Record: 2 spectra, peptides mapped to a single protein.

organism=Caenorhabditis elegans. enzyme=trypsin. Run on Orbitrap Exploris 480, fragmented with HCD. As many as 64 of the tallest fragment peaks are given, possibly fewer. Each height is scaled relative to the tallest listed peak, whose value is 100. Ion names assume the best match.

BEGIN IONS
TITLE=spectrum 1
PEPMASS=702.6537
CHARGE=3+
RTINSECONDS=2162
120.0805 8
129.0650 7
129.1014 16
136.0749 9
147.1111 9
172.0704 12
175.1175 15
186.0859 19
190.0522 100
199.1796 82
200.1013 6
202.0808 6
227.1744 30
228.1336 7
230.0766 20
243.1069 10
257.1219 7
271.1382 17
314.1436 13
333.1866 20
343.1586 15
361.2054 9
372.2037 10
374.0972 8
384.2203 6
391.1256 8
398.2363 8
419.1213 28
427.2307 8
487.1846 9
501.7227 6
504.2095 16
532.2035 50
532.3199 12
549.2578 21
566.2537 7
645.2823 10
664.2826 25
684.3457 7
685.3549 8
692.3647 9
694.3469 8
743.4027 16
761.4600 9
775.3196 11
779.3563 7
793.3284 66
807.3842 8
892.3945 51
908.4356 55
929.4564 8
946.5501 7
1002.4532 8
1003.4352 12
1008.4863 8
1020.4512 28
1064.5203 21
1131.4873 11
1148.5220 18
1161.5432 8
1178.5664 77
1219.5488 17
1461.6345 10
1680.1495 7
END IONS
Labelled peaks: 175.12 [y1]; 186.09 [internal GQ]; 190.05 [b1]; 199.18 [internal II-CO]; 200.10 [internal QA]; 202.08 [internal DN-CO]; 227.17 [internal II]; 228.13 [internal NI]; 230.08 [internal DN]; 243.11 [internal GGQ]; 257.12 [internal QQ]; 314.14 [internal GGQA]; 333.19 [y3]; 343.16 [internal DNI]; 391.13 [a3]; 398.24 [internal NIIG]; 419.12 [b3]; 501.72 [y9-H2O^2+]; 504.21 [a4]; 532.20 [b4]; 549.26 [y5]; 566.25 [y10-NH3^2+]; 645.28 [b5]; 664.28 [y6]; 775.32 [y7-H2O]; 779.36 [y15-NH3^2+]; 793.33 [y7]; 892.39 [y8]; 1002.45 [y9-H2O]; 1003.44 [y9-NH3]; 1020.45 [y9]; 1131.49 [y10-NH3]; 1148.52 [y10]; 1219.55 [y11]; 1461.63 [y14]
Call: [+42.0106]-M[+15.9949]DNIIGGQAQQVEDTDGTR [0.99]

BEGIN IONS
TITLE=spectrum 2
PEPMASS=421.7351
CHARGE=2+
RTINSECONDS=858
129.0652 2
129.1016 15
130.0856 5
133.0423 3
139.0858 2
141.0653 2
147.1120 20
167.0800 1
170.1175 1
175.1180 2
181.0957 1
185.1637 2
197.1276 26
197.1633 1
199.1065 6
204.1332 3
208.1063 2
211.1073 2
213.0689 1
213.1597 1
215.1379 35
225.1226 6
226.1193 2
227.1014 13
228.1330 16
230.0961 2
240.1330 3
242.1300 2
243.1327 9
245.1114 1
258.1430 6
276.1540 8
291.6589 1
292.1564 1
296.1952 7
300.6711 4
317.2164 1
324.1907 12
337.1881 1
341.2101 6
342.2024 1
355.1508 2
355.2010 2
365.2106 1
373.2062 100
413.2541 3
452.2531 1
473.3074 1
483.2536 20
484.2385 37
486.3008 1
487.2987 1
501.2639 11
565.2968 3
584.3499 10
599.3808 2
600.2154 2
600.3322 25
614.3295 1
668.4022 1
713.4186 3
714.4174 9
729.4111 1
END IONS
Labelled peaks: 129.10 [y1-H2O]; 130.09 [y1-NH3]; 147.11 [y1]; 185.16 [internal LV-CO]; 199.11 [internal PE-CO]; 213.16 [internal LV]; 215.14 [a2]; 225.12 [b2-H2O]; 226.12 [internal QP]; 227.10 [internal PE]; 228.13 [internal VQ]; 242.13 [y4-H2O^2+]; 243.13 [b2]; 258.14 [y2-H2O]; 276.15 [y2]; 292.16 [y5-NH3^2+]; 300.67 [y5^2+]; 324.19 [b3-H2O]; 342.20 [b3]; 373.21 [y3]; 452.25 [b4-H2O]; 483.25 [y4-H2O]; 484.24 [y4-NH3]; 501.26 [y4]; 600.33 [y5]; 713.42 [y6]
Call: ELVQPEK [0.99]

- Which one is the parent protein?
  DNA replication licensing factor mcm-6 (mcm-6, P34647).

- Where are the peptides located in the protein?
  MDNIIGGQAQQVEDTDGTR (1-19), ELVQPEK (46-52).

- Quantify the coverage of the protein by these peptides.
  The coverage comes to 26 of 810 residues, or 3%.